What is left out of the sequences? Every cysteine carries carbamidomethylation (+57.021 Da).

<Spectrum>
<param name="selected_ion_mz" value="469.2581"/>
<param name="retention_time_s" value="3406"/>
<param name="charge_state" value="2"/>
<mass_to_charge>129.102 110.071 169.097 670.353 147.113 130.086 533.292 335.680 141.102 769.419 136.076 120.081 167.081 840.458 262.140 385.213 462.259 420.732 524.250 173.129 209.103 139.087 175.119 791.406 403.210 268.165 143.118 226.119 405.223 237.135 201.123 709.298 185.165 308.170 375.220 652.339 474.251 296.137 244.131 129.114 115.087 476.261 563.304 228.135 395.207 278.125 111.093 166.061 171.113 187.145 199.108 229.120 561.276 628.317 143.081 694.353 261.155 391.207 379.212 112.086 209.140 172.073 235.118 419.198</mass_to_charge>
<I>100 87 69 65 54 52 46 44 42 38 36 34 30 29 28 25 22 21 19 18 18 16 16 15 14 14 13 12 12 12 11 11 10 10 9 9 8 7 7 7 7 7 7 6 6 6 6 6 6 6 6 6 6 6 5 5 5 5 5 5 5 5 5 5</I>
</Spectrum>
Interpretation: PAVHASLDK
Est. probability: 99%
Formula: C41H68N12O13
Calculated monoisotopic mass: 936.5029 Da
Error: -1.3 ppm
Backbone bonds with an ion: 8 of 8
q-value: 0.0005
Observed mass: 936.502 Da
Order not fixed by the main ion series: none
Fragment ions: 129.102 [y1-H2O] | 110.071 [imm H] | 169.097 [b2] | 670.353 [y6] | 147.113 [y1] | 130.086 [y1-NH3] | 533.292 [y5] | 335.680 [y6++] | 141.102 [a2] | 769.419 [y7] | 840.458 [y8] | 262.140 [y2] | 385.213 [y7++] | 462.259 [y4] | 420.732 [y8++] | 173.129 [int. SL-CO] | 209.103 [int. HA] | 791.406 [b8] | 268.165 [b3] | 143.118 [int. AV-CO] | 405.223 [b4] | 237.135 [int. VH] | 201.123 [int. SL] | 308.170 [int. AVH] | 375.220 [y3] | 652.339 [y6-H2O] | 296.137 [int. HAS] | 244.131 [y2-H2O] | 476.261 [b5] | 395.207 [int. VHAS] | 278.125 [int. HAS-H2O] | 171.113 [int. AV] | 229.120 [int. LD] | 379.212 [int. AVHA] | 209.140 [int. VH-CO]

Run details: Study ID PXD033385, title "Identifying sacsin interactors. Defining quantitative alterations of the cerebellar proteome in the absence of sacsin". The study's record names Homo sapiens and Mus musculus. Conditions of this sample: strain: C57BL/6; material: cerebellum; genotype: wild type; extract: whole tissue lysate (8 M urea); method: Orbitrap Exploris 480. Protein digestion was performed with trypsin. Tandem mass spectra were obtained by HCD.